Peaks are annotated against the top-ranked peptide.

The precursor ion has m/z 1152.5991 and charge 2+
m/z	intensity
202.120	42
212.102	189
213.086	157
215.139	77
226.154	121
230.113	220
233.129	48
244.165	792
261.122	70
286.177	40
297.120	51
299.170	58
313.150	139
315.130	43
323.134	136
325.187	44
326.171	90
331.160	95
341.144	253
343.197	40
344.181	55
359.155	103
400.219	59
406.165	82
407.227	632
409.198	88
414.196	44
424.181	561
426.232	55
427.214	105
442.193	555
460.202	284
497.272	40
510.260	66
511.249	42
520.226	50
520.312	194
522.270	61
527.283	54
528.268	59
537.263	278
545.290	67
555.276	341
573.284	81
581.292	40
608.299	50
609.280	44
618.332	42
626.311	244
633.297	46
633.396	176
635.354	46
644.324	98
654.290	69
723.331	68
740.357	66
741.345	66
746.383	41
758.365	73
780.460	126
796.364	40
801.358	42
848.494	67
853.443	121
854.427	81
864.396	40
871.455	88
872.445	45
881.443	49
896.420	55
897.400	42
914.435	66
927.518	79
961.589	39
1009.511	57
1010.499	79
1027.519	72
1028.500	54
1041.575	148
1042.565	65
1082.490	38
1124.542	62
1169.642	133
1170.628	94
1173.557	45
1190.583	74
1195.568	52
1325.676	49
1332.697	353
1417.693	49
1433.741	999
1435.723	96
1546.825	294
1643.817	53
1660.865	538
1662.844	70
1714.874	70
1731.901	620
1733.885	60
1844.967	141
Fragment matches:
y2: 244.165
y3: 407.227
y4: 520.312
y5: 633.396
y6: 780.460
y8: 1041.575
y9: 1169.642
y10: 1332.697
y11: 1433.741
y12: 1546.825
y13: 1660.865
y14: 1731.901
b3: 359.155
b4: 460.202
b5: 573.284
b6: 644.324
b7: 758.365
b8: 871.455
y2-18: 226.154
y14-17: 1714.874
b2-18: 213.086
b3-18: 341.144
b4-18: 442.193
b5-18: 555.276
b6-18: 626.311
b7-18: 740.357
b7-17: 741.345
b8-18: 853.443
b8-17: 854.427
a3: 331.160
a5: 545.290
internal TQ-28: 202.120
internal TQ-18: 212.102
internal TL: 215.139
internal TQ: 230.113
internal YP-28: 233.129
internal YP: 261.122
internal TLA: 286.177
internal LAN: 299.170
internal QTL-18: 325.187
internal QTL: 343.197
internal TLAN: 400.219
internal NFFL: 522.270
Candidate: ETQTLANITYQNFFLLYPK
Estimated probability: 99%
Modified residues: none; Chemical formula: C109H162N24O31; Calculated monoisotopic mass: 2303.1838 Da; Precursor mass error: -0.1 ppm; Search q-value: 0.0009; From protein: Protein translocase subunit SecA (secA, B1XL02); Protein positions: 358-376

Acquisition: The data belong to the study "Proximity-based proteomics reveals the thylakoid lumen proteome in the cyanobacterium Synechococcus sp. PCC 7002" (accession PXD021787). Species in the dataset: Synechococcus sp. and Picosynechococcus sp. PCC 7002. Digestion of the proteins employed trypsin. The mass spectrometer used for acquisition was Q Exactive HF-X. Peaks come from MaxQuant's processed lists, in which most multiply charged fragments are given as 1+.